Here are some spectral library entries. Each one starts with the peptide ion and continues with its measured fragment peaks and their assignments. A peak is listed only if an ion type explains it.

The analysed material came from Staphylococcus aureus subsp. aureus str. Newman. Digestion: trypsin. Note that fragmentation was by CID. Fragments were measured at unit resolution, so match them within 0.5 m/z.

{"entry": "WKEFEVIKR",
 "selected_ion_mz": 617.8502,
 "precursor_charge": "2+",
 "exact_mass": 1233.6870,
 "mz": [1061.71, 1060.57, 933.66, 932.58, 921.59, 920.62, 903.59, 902.62, 819.51, 792.52, 791.56, 720.33, 645.54, 644.45, 609.22, 591.30, 525.02, 515.39, 445.34, 444.27, 315.23, 298.12],
 "rel": [41, 76, 40, 70, 462, 999, 43, 42, 61, 143, 400, 44, 38, 116, 566, 40, 294, 102, 46, 164, 95, 268],
 "annotation": ["b8 M+1", "b8", "b7 M+1", "b7", "y7 M+1", "y7", "y7-NH3", "y7-H2O", "b6", "y6 M+1", "y6", "b5", "y5 M+1", "y5", "p-H2O++", "b4", "y8++", "y4", "b3 M+1", "b3", "b2", "b2-NH3"]}
How sure: 0.99

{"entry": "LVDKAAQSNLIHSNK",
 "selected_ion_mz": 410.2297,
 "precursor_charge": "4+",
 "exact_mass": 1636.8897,
 "mz": [591.79, 509.03, 485.36, 476.00, 470.10, 456.87, 437.77, 213.06, 185.13],
 "rel": [36, 433, 23, 999, 92, 42, 30, 38, 66],
 "annotation": ["y11++", "y14+++", "y4", "y13+++", "y13-H2O+++", "y8++", "y12+++", "b2", "a2"]}
How sure: 0.99

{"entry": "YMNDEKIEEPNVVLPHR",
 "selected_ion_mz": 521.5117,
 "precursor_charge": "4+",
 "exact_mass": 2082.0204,
 "mz": [781.56, 732.08, 682.51, 653.42, 621.45, 597.17, 577.02, 512.64, 409.28, 295.22, 267.09],
 "rel": [393, 659, 478, 79, 205, 999, 87, 416, 741, 91, 108],
 "annotation": ["b13++ or b6", "b12++", "b11++", "b5", "y5", "y15+++", "b9++", "b8++", "y3 or b3", "b2", "a2"]}
How sure: 0.99

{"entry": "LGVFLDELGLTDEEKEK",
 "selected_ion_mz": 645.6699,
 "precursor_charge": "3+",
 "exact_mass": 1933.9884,
 "mz": [911.72, 883.20, 833.65, 760.11, 703.52, 636.76, 589.21, 270.13],
 "rel": [349, 288, 999, 419, 181, 33, 152, 24],
 "annotation": ["y16++", "y15++", "y14++", "y13++", "y12++", "y11-H2O++", "y15+++", "b3"]}
How sure: 0.99